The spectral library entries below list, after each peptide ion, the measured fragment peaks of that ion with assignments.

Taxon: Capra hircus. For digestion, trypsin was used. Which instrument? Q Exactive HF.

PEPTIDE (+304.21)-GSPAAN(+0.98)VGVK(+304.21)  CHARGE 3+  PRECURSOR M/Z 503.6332
129.102,29 int. VG-CO
130.087,4
139.087,4
141.103,32 int. PA-CO
143.104,6
143.107,6
145.101,12
147.109,17
149.117,4
153.108,5
157.097,6 int. VG
159.104,3
163.111,5
169.097,17 int. PA
170.081,5
175.120,5
187.075,10
187.108,69 int. N(+0.98)V-CO
201.182,39
203.184,18
205.190,8
215.102,5 int. N(+0.98)V
219.193,32
221.194,15
223.201,6
240.135,9 int. PAA
250.659,5
258.145,9
259.664,10
264.656,11
272.123,6 int. N(+0.98)VG
273.662,12
290.154,6
305.210,12 tag ion
309.182,5
355.161,15 int. PAAN(+0.98)
361.228,6
362.231,31 b1
403.274,4
419.252,5
420.230,4
421.269,21 a2
430.251,3
431.253,55 b2-H2O
448.261,7
449.263,100 b2
450.250,5
451.315,83 y1
484.315,4
528.306,6 b3-H2O
550.384,10 y2
589.358,26 a4
604.342,7
606.403,4
607.405,67 y3
616.354,5
617.353,75 b4
660.396,14 a5
688.390,36 b5
703.411,13
706.479,7 y4
803.417,46 b6
821.502,4 y5
959.508,5 b8
Estimated probability: 0.99

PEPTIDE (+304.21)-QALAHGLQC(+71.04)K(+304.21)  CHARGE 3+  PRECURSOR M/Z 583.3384
101.071,6 imm. Q
102.055,10
104.016,7
110.071,100 imm. H
129.102,6
130.032,6
139.086,9
141.092,21
143.106,6
145.101,14
147.059,17
147.109,30
149.116,8
153.108,8
157.097,9
159.104,21
163.111,11
165.118,6
181.108,4
181.618,30
188.111,6
195.088,8
201.182,41
203.184,51
205.190,21
209.103,5
219.193,23
221.194,23
223.201,10
276.214,5
278.216,5
305.209,16 tag ion
329.166,6
399.249,8
413.245,18 b5²⁺
433.267,27 b1
434.250,10
441.757,28 b6²⁺
451.314,23 y1
462.338,13
463.324,4
476.310,6 a2
484.302,5
491.313,4
504.305,32 b2
508.336,11
547.346,5
562.338,6
580.352,6
589.391,6 a3
604.370,14
617.387,30 b3
625.361,11 y2
637.382,11
660.427,4 a4
688.425,44 b4
722.410,5
727.422,5
736.390,7 y3-NH3
784.450,6
785.442,5
850.438,4
882.499,4 b6
923.522,8 y5
Estimated probability: 0.90

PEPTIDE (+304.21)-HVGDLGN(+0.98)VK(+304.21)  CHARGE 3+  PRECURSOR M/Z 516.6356
110.071,80 imm. H
129.102,7 int. VG-CO
130.086,4
139.087,6
141.091,12
141.104,6
143.102,7
143.109,7
145.101,16
147.109,24
149.117,7
153.108,20
156.076,2
157.097,8 int. VG
159.104,8
163.112,8
165.118,5
169.097,3
175.119,4
187.108,12
201.125,6 int. DL-CO
201.182,30
203.184,21
205.191,11
207.640,18
209.140,4
215.123,3
219.193,23
221.137,4
221.195,15
221.638,96 b1²⁺
223.201,8
229.119,3 int. DL
237.135,3
244.130,5
246.181,3
257.175,7
271.172,15 b2²⁺
272.125,19 int. VGD
286.140,3 int. GDL
299.683,20 b3²⁺
305.209,21 tag ion
323.222,3
348.193,3 b4-H2O²⁺
356.697,4
357.197,100 b4²⁺
390.734,2
399.742,8
409.184,7
413.740,3 b5²⁺
414.274,23 a1
441.268,4
442.268,87 b1
450.313,5
451.315,52 y1
499.763,10 b7²⁺
513.342,3 a2
541.337,8 b2
550.383,30 y2
598.358,3 b3
665.417,8 y3
713.386,18 b4
722.431,12 y4
883.494,3 b6
Estimated probability: 0.99

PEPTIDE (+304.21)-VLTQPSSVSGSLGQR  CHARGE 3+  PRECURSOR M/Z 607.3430
101.071,28 imm. Q
110.071,3
129.066,5
139.087,4
141.103,5
143.102,7
145.100,11
147.108,6
153.109,9
157.097,13 int. PS-CO
159.114,7
167.081,9 int. PS-H2O
175.119,16 y1
185.092,9 int. PS
186.088,5 int. GQ
197.128,8
201.180,6
212.104,5 int. TQ-H2O
219.192,6
226.120,3 int. QP
230.113,6 int. TQ
232.094,4 int. SGS
236.103,10
254.114,16 int. PSS-H2O
272.123,6 int. PSS
286.151,4 y2-NH3
300.703,12
304.221,3
305.209,17
309.218,3
309.708,6
326.145,7
343.173,5 y3-NH3
353.186,3
360.198,13 y3
364.732,3
376.285,9 a1
403.279,7
404.278,100 b1
456.259,4 y4-NH3
473.284,7 y4
489.367,5 a2
516.362,3
517.362,46 b2
560.317,7 y5
574.385,6
600.400,31 b3-H2O
617.333,28 y6
618.420,13 b3
635.430,6
686.359,4 y7-H2O
687.348,4 y7-NH3
704.369,74 y7
718.477,5 a4
728.453,13 b4-H2O
746.467,29 b4
803.436,16 y8
872.459,4 y9-H2O
890.470,26 y9
959.498,4 y10-H2O
977.500,23 y10
999.574,4 b7-H2O
1056.546,8 y11-H2O
1074.555,41 y11
Estimated probability: 0.99